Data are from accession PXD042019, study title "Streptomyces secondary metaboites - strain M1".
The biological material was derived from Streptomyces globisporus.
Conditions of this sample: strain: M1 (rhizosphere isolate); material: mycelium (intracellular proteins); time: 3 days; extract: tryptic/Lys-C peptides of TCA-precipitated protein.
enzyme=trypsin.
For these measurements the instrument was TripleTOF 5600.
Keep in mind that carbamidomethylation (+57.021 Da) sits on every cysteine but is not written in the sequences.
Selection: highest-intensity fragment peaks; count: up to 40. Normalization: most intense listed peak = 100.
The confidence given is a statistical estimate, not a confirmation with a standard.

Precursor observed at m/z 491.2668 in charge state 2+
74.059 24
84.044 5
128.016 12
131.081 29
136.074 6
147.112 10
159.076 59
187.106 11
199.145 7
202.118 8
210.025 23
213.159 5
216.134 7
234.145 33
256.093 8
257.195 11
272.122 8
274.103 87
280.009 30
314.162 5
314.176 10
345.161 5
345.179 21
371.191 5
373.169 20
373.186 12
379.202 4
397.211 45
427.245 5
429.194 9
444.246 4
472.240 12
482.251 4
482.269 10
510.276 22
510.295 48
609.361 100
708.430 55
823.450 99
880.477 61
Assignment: TGDVVLYSK 99%
Elemental formula: C44H72N10O15 | Calculated monoisotopic mass: 980.5179 Da | Precursor error: +1.2 ppm | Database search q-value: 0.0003 | Protein's organism: Streptomyces globisporus | Neutral mass: 980.519 Da | Order not fixed by the main ion series: none
Ions assigned: [(147.112, "y1"), (234.145, "y2"), (397.211, "y3"), (510.295, "y4"), (609.361, "y5"), (708.430, "y6"), (823.450, "y7"), (880.477, "y8"), (159.076, "b2"), (274.103, "b3"), (373.169, "b4"), (472.240, "b5"), (216.134, "y2-H2O"), (379.202, "y3-H2O"), (256.093, "b3-H2O"), (74.059, "a1"), (131.081, "a2"), (345.179, "a4"), (444.246, "a5"), (199.145, "int. VV"), (213.159, "int. VL"), (272.122, "int. GDV"), (371.191, "int. GDVV"), (136.074, "imm. Y")]